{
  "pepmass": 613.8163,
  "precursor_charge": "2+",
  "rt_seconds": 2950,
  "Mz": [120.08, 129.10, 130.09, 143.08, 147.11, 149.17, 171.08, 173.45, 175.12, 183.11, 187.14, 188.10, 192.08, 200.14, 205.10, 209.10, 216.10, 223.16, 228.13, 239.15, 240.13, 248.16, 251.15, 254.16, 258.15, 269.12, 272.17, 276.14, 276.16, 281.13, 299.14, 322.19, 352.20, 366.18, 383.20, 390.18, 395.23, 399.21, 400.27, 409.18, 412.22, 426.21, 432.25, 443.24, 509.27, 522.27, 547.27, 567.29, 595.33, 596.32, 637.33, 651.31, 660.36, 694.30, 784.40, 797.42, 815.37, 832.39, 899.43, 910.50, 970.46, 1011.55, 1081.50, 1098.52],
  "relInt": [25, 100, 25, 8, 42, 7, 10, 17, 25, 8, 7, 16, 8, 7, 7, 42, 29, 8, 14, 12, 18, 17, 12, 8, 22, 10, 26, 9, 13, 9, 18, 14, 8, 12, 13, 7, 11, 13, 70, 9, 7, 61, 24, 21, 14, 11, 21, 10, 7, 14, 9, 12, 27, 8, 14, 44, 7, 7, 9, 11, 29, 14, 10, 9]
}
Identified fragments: y1 (147.11) | y2 (248.16) | y3 (395.23) | y4 (509.27) | y5 (637.33) | y6 (784.40) | y7 (899.43) | y8 (970.46) | y9 (1098.52) | b7 (832.39) | y1-H2O (129.10) | y1-NH3 (130.09) | y9-NH3 (1081.50) | b2-H2O (239.15) | b2-NH3 (240.13) | b7-NH3 (815.37) | internal FQN (390.18) | immonium F (120.08)
Peptide matches:
* KQADFQNFTK, 90%
Molecular formula: C55H83N15O17; Monoisotopic mass: 1225.6091 Da; Mass error: +7.3 ppm; Intensity explained: 32%; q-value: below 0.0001; Protein: Protein GrpE (grpE, Q8RH07); Position in protein: 71-80; Protein's organism: Fusobacterium nucleatum; Neutral mass: 1225.618 Da; Residues the ladder does not order: none

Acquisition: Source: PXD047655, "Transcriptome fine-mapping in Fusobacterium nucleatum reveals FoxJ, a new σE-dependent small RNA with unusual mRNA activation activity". Organism of origin: Fusobacterium nucleatum subsp. nucleatum ATCC 23726. Conditions of this sample: strain: ATCC 23726; material: cells; genome: NZ_CP028109.1. The protease here was trypsin. Precursors were fragmented using HCD; instrument: Orbitrap Fusion.